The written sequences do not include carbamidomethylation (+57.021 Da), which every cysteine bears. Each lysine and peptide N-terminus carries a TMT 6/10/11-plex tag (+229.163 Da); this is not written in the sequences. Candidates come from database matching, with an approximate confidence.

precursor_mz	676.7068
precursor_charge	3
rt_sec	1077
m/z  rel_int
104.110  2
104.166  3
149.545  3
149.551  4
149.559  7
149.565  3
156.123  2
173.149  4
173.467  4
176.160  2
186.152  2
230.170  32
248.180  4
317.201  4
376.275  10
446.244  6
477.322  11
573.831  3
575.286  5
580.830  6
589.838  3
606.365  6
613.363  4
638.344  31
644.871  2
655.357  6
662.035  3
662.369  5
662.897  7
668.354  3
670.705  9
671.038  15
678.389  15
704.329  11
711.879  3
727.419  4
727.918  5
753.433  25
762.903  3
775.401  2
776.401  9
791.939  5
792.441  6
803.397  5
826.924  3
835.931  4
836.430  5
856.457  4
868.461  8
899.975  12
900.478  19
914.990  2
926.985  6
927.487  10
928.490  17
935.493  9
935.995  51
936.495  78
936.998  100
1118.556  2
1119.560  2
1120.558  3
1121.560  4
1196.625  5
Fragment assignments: {"y(1)": 376.275, "y(2)": 477.322, "y(3)": 606.365, "y(4)": 753.433, "y(5)": 868.461, "y(6)++": 613.363, "y(7)++": 662.897, "y(8)++": 727.419, "y(9)++": 791.939, "y(10)++": 856.457, "b(1)": 317.201, "b(2)": 446.244, "b(3)": 575.286, "b(4)": 704.329, "b(5)": 803.397, "b(6)++": 580.830, "b(7)++": 638.344, "b(8)++": 711.879, "b(9)++": 776.401, "b(10)++": 826.924, "a(5)": 775.401, "precursor-H2O+++": 670.705, "precursor-NH3+++": 671.038, "cleaved tag": 230.170, "y(8)++ M+1": 727.918, "y(9)++ M+1": 792.441}
Leading candidate: SEEEVKDFETK
How sure: 99%
Competing matches: n/a
Formula: C81[13C]12H149N16[15N]3O30
Precursor mass error: -2.2 ppm
Intensity explained: 36%
Cleavages seen: 10 of 10
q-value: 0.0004
From protein: Translationally-controlled tumor protein homolog (CTHT_0070020, G0SHH3)
Position in protein: 105-115
Organism: Chaetomium thermophilum
Neutral mass: 2027.099 Da
Residues the ladder does not order: none

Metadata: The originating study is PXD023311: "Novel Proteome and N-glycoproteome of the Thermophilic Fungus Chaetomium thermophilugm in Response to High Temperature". The sample originates from Thermochaetoides thermophila. Conditions of this sample: strain: CGMCC 3.17990; material: mycelium; medium: CCM medium; time: 3 days growth; temperature: 30, 50 and 55 °C mixed in one TMT set; fraction: 2. Proteolysis was carried out with trypsin. For these measurements the instrument was Q Exactive Plus and fragmentation was done by HCD.